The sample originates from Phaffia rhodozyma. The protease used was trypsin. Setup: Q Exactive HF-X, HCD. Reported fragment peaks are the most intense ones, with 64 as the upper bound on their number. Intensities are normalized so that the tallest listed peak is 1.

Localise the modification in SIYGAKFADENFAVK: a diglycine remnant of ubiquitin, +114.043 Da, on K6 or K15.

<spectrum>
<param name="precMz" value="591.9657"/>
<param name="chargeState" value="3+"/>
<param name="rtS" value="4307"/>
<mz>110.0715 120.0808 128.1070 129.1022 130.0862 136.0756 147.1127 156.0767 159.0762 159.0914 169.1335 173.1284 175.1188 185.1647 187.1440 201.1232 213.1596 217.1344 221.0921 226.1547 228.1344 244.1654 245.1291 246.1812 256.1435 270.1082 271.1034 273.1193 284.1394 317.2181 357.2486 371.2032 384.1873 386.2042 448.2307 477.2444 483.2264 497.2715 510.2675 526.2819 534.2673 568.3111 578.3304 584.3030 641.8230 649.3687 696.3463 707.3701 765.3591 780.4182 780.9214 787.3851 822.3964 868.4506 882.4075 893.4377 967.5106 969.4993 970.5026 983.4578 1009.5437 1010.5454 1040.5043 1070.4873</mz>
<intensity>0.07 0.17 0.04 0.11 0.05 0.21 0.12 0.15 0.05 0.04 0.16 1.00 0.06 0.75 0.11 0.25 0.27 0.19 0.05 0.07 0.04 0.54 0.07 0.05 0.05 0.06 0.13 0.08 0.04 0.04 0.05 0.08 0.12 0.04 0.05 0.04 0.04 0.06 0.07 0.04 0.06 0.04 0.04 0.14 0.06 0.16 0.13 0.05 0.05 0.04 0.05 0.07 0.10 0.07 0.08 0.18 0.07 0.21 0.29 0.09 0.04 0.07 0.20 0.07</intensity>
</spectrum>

The site turns out to be K6: SIYGAK[GG]FADENFAVK. Putting the modification on K6 matches y1 at 147.1127, y8 at 893.4377 and y9 at 1040.5043; putting it on K15 does not.

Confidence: 99%
Peaks accounted for:
120.0808,imm. F
129.1022,y1-H2O
130.0862,y1-NH3
136.0756,imm. Y
147.1127,y1
173.1284,a2
201.1232,b2
246.1812,y2
317.2181,y3
371.2032,internal GAK[GG]
534.2673,internal YGAK[GG]
578.3304,y5
641.8230,y10^2
707.3701,y6
787.3851,y13^2
822.3964,y7
893.4377,y8
1040.5043,y9
Apparently also in the isolation window: LVTGNLSIIDH/2 at m/z 591.33, with y1 156.0767, b2 213.1596, y2 271.1034, y3 384.1873, y4 497.2715, y5 584.3030, y8 868.4506, y9 969.4993